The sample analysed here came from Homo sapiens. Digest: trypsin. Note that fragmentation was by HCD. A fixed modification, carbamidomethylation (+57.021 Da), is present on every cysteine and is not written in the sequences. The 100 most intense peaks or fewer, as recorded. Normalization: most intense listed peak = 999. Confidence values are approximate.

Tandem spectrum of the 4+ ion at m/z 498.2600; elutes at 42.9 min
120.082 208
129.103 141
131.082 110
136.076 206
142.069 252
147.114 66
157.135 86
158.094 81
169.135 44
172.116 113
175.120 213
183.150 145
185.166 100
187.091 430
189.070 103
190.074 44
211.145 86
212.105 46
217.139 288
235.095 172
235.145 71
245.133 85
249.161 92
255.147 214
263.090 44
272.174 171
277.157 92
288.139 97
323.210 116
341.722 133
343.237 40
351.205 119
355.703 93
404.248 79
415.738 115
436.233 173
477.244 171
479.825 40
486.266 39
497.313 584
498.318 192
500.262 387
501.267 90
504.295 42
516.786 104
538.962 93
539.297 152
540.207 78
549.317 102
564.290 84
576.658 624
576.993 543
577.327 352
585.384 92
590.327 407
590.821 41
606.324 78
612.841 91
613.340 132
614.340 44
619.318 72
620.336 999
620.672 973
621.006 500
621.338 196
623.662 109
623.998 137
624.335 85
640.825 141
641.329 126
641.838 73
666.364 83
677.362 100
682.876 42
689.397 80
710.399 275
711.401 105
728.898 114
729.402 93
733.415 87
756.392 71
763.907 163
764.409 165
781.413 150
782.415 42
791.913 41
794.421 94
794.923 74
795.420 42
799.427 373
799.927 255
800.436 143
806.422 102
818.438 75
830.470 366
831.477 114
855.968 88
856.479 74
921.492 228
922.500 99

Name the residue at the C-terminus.
Arginine (R)

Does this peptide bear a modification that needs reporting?
No reportable modification.

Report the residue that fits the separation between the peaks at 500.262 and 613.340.
Measured gap 113.078 versus residue mass 113.084: a match to leucine or isoleucine (L/I).

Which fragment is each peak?
120.082 [imm(F)], 136.076 [imm(Y)], 158.094 [y1-NH3], 175.120 [y1], 183.150 [int(PL-CO)], 211.145 [int(PL)], 212.105 [int(PN)], 217.139 [int(ML-CO)], 235.095 [a2], 245.133 [int(ML)], 255.147 [y2-NH3], 263.090 [b2], 272.174 [y2], 355.703 [y6++], 500.262 [y4], 501.267 [y4 isotope], 504.295 [int(LAYR)], 538.962 [y13+++], 539.297 [y9++], 576.658 [y14+++], 576.993 [y14+++ isotope], 577.327 [y14+++ 2nd isotope], 612.841 [y10++], 613.340 [y5], 614.340 [y5 isotope], 620.336 [y15+++], 620.672 [y15+++ isotope], 621.006 [y15+++ 2nd isotope], 621.338 [y15+++ 3rd isotope], 640.825 [b10++], 641.329 [b10++ isotope], 710.399 [y6], 711.401 [y6 isotope], 763.907 [y12-NH3++], 764.409 [y12-NH3++ isotope], 799.427 [y13-NH3++], 799.927 [y13-NH3++ isotope], 800.436 [y13-NH3++ 2nd isotope], 855.968 [y14-NH3++], 921.492 [y8], 922.500 [y8 isotope]

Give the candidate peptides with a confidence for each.
MMLAYRFRPNPLNNPR 0.90

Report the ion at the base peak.
Peak m/z 620.336 -> y15+++: the last 15 residues (MLAYRFRPNPLNNPR), charge 3+.

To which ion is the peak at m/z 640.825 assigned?
The ion b10++ gives the peak at m/z 640.825; it corresponds to the first 10 residues (MMLAYRFRPN), charge 2+.